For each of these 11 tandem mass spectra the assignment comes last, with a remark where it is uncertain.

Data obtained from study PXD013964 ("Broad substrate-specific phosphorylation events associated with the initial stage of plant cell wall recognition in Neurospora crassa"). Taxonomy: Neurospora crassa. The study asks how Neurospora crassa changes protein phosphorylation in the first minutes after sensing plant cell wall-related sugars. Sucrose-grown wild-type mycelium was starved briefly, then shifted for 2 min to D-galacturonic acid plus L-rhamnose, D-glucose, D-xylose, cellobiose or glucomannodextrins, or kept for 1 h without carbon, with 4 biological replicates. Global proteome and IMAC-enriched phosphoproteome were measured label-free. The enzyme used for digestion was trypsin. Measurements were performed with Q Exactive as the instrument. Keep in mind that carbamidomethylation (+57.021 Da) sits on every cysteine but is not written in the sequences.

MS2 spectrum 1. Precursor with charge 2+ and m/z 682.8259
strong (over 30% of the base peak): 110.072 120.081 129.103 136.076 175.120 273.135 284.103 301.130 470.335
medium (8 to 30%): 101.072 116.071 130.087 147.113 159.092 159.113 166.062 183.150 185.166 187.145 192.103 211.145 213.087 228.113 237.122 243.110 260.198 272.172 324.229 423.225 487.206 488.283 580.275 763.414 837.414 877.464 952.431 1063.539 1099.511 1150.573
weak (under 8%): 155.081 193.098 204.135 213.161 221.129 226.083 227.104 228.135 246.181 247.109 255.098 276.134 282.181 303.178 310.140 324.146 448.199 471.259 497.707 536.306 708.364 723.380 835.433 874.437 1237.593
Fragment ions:
y1 +K	147.113
y2 +V	246.181
y4 +NQ	488.283
y6 +FQ	763.414
y7 +N	877.464
y8 +W	1063.539
b2 +YH	301.130
b3 +W	487.206
y1-H2O	129.103
y1-NH3	130.087
y4-NH3	471.259
a2	273.135
QV internal	228.135
QN internal	243.110
FQ internal	276.134
HW internal	324.146
WNF internal	448.199
imm Q	101.072
imm H	110.072
imm F	120.081
imm Y	136.076
imm W	159.092
Likeliest peptide: YHWNFQNQVK via the M+1 peak
Chance of being right: 0.98
Formula: C64H86N18O16
Matched intensity: 52%
Source protein: Clock controlled protein CCG-14 (ccg-14, Q1K679)
Observed mass: 1363.637 Da (M+1 peak)

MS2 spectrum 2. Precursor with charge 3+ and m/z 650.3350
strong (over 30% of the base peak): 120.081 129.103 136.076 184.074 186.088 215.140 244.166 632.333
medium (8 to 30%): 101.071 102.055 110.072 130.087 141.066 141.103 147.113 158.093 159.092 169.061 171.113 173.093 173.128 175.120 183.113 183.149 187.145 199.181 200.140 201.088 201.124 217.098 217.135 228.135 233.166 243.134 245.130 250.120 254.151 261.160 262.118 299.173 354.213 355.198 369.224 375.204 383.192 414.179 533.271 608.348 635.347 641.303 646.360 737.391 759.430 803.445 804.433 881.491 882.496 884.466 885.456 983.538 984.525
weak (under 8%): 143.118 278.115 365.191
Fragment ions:
y1 +K	147.113
y2 +P	244.166
y5 +HVQ	608.348
y6 +E	737.391
y7 +F	884.466
y8 +V	983.538
b2 +AN	186.088
b3 +L	299.173
y1-H2O	129.103
y1-NH3	130.087
y3-H2O	354.213
y3-NH3	355.198
b2-NH3	169.061
a2	158.093
HVQ internal	365.191
IFN internal	375.204
FEH internal	414.179
imm Q	101.071
imm E	102.055
imm H	110.072
imm F	120.081
imm Y	136.076
Likeliest peptide: ANLEIFNYVFEHVQPK via the M+1 peak
Chance of being right: 0.75
Runners-up: ANLEIFN[+0.9840]YVFEHVQPK, probability 0.25
Source protein: tRNA-splicing endonuclease (NCU02036, Q1K916)
Observed mass: 1947.983 Da (M+1 peak)

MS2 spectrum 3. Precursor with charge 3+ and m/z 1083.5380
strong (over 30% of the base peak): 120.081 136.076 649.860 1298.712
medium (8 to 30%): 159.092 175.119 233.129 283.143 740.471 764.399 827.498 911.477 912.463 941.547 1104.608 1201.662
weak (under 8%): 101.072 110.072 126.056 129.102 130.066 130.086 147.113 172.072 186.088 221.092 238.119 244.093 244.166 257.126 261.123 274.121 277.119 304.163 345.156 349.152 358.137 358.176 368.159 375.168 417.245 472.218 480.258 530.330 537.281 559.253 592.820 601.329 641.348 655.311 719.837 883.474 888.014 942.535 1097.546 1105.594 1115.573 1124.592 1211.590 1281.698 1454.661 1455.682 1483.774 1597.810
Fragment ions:
y1 +R	175.119
y2 +E	304.163
y3 +L	417.245
y4 +L	530.330
y6 +PI	740.471
y7 +S	827.498
y8 +N	941.547
y9 +Y	1104.608
y10 +P	1201.662
y10++	601.329
y11 +P	1298.712
y11++	649.860
y13 +GQ	1483.774
b5	480.258
b6 +G	537.281
b8 +LN	764.399
b9 +F	911.477
b10 +W	1097.546
b11 +N	1211.590
b14 +GGE	1454.661
y10-NH3++	592.820
y11-NH3	1281.698
y11-NH3++	641.348
a9	883.474
NG internal	172.072
GQ internal	186.088
YG internal	221.092
PY-CO internal	233.129
GGE internal	244.093
PY internal	261.123
EF internal	277.119
GQP internal	283.143
YGQ internal	349.152
NGGE internal	358.137
PPY internal	358.176
FYG internal	368.159
PYN internal	375.168
PPYN internal	472.218
PPYNS internal	559.253
imm Q	101.072
imm H	110.072
imm F	120.081
imm Y	136.076
imm W	159.092
Likeliest peptide: AALSHGLNFWNGGEFYGQPPYNSPILLER via the M+1 peak
Chance of being right: 0.95
Runners-up: AALSHGLNFWN[+0.9840]GGEFYGQPPYNSPILLER, probability 0.05
Formula: C151H215N39O42
Matched intensity: 87%
Source protein: Pyridoxal reductase (mig-9, Q7S2K8)
Observed mass: 3247.592 Da (M+1 peak)

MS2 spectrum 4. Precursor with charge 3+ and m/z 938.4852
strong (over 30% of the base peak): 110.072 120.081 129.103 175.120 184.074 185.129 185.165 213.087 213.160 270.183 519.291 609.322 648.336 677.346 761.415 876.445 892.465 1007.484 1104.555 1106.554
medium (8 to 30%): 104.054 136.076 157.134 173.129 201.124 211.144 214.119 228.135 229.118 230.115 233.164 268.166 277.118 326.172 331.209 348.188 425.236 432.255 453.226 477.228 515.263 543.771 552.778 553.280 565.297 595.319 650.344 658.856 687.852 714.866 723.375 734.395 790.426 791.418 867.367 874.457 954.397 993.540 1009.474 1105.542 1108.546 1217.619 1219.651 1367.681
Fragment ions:
y1 +R	175.120
y3 +GV	331.209
y4 +T	432.255
y5 +S	519.291
y6 +E	648.336
y7 +I	761.415
y8 +D	876.445
y9 +M	1007.484
y10 +V	1106.554
y11 +I	1219.651
b4	453.226
b7 +PLA	734.395
b8 +G	791.418
b9 +T	892.465
b11 +PD	1104.555
b11++	552.778
b12 +L	1217.619
b12++	609.322
b13++ +V	658.856
b14++ +E	723.375
b9-H2O	874.457
b11-H2O++	543.771
LA-CO internal	157.134
LA internal	185.129
LV-CO internal	185.165
DL-CO internal	201.124
PL internal	211.144
PD internal	213.087
LV internal	213.160
DL internal	229.118
AGT internal	230.115
EF internal	277.118
PDL internal	326.172
imm M	104.054
imm H	110.072
imm F	120.081
b11++ iso1	553.280
Likeliest peptide: APFHPLAGTPDLVEFIVMDIESTGVR via the M+2 peak
Chance of being right: 0.99
Formula: C128H199N31O38S
Matched intensity: 70%
Source protein: 60S ribosomal export protein NMD3 (NCU08663, Q7S8P0)
Observed mass: 2812.434 Da (M+2 peak)

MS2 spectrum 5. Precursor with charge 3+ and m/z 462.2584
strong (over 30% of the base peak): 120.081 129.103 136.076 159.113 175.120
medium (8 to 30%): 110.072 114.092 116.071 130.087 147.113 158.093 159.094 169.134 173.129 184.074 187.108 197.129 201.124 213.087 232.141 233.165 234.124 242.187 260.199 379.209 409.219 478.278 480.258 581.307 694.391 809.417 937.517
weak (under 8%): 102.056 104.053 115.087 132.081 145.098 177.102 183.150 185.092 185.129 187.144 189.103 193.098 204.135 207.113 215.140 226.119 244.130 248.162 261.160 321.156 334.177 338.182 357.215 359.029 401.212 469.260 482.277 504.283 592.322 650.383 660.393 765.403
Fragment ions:
y1 +R	175.120
y2 +G	232.141
y3 +F	379.209
y4 +V	478.278
y5 +N	592.322
b2 +KL	242.187
b6	650.383
y1-NH3	158.093
imm F	120.081
Likeliest peptide: KLPVPDE[+14.0157]NVFGR
Chance of being right: 0.80
Runners-up: KLPVPD[+14.0157]ENVFGR, probability 0.05
Source protein: Lysine decarboxylase-like protein (NCU06711, Q1K6Y0)
Observed mass: 1383.753 Da
Probable co-eluting peptide: SVFLKDITAAYR/3 at m/z 461.93, with b2 187.108, b3 334.177, y2 338.182, y3 409.219, y4 480.258, y5 581.307, y6 694.391, y7 809.417, y8 937.517

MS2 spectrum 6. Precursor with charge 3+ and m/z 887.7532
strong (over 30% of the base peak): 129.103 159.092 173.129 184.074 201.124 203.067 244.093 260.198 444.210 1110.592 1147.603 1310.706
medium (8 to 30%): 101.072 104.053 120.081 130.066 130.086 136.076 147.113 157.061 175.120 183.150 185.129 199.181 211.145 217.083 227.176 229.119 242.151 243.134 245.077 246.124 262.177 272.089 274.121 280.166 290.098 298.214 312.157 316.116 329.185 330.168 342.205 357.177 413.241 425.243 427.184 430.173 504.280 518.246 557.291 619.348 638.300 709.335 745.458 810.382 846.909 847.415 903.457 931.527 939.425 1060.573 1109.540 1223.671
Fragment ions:
y1 +K	147.113
y2 +L	260.198
y5 +PFD	619.348
y9	1110.592
y10 +L	1223.671
y11 +S	1310.706
b2 +SD	203.067
b3 +S	290.098
y1-H2O	129.103
y1-NH3	130.086
y4-H2O	504.280
b3-H2O	272.089
ELS-H2O internal	312.157
ADE internal	316.116
ELS internal	330.168
imm M	104.053
imm F	120.081
imm W	159.092
Likeliest peptide: SDSWADELSDMLSLSTFRPFDLK via the M+1 peak
Chance of being right: 0.90
Formula: C118H178N28O40S
Matched intensity: 32%
Source protein: Double-strand-break repair protein rad21 (NCU03291, Q7SDW4)
Observed mass: 2660.238 Da (M+1 peak)

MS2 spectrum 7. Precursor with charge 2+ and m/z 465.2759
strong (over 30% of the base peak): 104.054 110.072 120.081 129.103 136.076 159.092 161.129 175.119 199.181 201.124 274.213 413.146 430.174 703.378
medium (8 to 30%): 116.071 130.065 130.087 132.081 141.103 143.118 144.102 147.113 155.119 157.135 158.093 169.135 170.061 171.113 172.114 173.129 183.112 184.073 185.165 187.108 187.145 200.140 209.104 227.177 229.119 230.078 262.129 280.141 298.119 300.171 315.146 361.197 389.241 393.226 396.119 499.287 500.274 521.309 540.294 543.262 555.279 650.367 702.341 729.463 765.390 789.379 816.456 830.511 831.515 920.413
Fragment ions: no ion series assigned
Likeliest peptide: none found
Observed mass: 928.537 Da

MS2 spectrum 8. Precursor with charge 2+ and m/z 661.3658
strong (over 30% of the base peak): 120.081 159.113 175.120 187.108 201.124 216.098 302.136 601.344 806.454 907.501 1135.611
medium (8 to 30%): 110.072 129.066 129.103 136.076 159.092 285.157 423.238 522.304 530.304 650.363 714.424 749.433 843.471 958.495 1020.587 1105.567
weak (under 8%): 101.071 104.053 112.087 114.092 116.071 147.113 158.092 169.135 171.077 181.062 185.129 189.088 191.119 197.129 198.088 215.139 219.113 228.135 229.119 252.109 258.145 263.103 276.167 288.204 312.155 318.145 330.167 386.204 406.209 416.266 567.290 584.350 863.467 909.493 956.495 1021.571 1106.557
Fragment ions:
y1 +R	175.120
y2 +T	276.167
y3 +F	423.238
y4 +V	522.304
y5 +Q	650.363
y6 +V	749.433
y7 +G	806.454
y8 +T	907.501
y9 +I	1020.587
y10 +D	1135.611
b2 +SV	187.108
b3 +D	302.136
y1-NH3	158.092
y3-NH3	406.209
a2	159.113
IT-H2O internal	197.129
DI-CO internal	201.124
IT internal	215.139
VQ internal	228.135
DI internal	229.119
TGV internal	258.145
GVQ internal	285.157
DIT-H2O internal	312.155
DIT internal	330.167
TGVQ internal	386.204
imm Q	101.071
imm R-NH3	112.087
imm F	120.081
Likeliest peptide: SVDITGVQVFTR
Chance of being right: 0.90
Formula: C58H96N16O19
Matched intensity: 64%
Source protein: Methylenetetrahydrofolate dehydrogenase [NAD(+)] (NCU00963, V5IRP0)
Observed mass: 1320.717 Da

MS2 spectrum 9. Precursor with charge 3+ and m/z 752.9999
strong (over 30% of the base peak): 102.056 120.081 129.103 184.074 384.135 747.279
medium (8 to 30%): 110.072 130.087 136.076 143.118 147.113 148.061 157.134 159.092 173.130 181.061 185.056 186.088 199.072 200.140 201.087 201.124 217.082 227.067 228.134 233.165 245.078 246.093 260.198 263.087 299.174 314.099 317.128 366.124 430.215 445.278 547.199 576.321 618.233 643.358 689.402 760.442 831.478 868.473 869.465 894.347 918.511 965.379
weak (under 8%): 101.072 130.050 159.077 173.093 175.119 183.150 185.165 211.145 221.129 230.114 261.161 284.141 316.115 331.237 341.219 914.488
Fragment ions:
y1 +K	147.113
y2 +I	260.198
y3 +A	331.237
y4 +N	445.278
y5 +M	576.321
y6 +L	689.402
y7 +A	760.442
y8 +A	831.478
y9 +S	918.511
b3 +DMH	384.135
b4 +Y	547.199
b5 +A	618.233
b6 +E	747.279
b7 +F	894.347
b8 +A	965.379
y1-H2O	129.103
y1-NH3	130.087
b3-H2O	366.124
SA internal	159.077
AE-CO internal	173.093
NA internal	186.088
ES-H2O internal	199.072
AE internal	201.087
ES internal	217.082
ED-H2O internal	227.067
SAA internal	230.114
ED internal	245.078
MN internal	246.093
NAI internal	299.174
AED internal	316.115
MNA internal	317.128
ALMN internal	430.215
imm E	102.056
imm H	110.072
imm F	120.081
imm Y	136.076
Likeliest peptide: DMHYAEFAEDESAALMNAIK via the M+1 peak
Chance of being right: 0.99
Formula: C97H146N24O34S2
Matched intensity: 72%
Source protein: MYB DNA-binding domain-containing protein (NCU05685, U9W4G5)
Observed mass: 2255.978 Da (M+1 peak)

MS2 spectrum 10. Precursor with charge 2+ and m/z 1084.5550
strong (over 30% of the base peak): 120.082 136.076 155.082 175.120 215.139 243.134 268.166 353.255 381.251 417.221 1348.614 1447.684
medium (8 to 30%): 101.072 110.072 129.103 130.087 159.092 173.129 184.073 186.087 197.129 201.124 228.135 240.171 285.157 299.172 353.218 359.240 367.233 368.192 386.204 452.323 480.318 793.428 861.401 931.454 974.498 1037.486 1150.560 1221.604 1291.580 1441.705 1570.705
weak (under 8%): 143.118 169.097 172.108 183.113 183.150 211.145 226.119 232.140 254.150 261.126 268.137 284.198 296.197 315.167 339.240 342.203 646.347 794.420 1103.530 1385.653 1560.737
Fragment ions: no ion series assigned
Likeliest peptide: unknown
Observed mass: 2167.095 Da

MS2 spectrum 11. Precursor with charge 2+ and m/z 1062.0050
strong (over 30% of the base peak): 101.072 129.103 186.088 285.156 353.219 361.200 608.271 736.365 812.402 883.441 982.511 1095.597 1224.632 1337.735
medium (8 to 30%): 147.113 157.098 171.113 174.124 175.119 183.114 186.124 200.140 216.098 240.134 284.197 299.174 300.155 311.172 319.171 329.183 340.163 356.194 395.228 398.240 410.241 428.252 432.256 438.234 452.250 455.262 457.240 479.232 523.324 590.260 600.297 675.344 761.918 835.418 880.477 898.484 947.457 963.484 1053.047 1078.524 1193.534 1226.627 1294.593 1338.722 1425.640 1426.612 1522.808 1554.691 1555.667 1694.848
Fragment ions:
y1 +K	147.113
y4 +CTA	479.232
y5 +E	608.271
y6 +K	736.365
y8 +QV	963.484
y9 +D	1078.524
y10 +D	1193.534
y11 +T	1294.593
y12 +M	1425.640
y13 +E	1554.691
b2 +VG	157.098
b3 +Q	285.156
b4 +L	398.240
b5 +G	455.262
y2-H2O	200.140
y5-H2O	590.260
b5-NH3	438.234
a2	129.103
LGL internal	284.197
GQL internal	299.174
GLE internal	300.155
GQLG internal	356.194
imm Q	101.072
Likeliest peptide: VGQLGLEMTDDQVKECTAK via the M+1 peak
Chance of being right: 0.99
Formula: C87H148N24O33S2
Matched intensity: 41%
Source protein: homocitrate synthase (lys-5, V5IKX8)
Observed mass: 2121.995 Da (M+1 peak)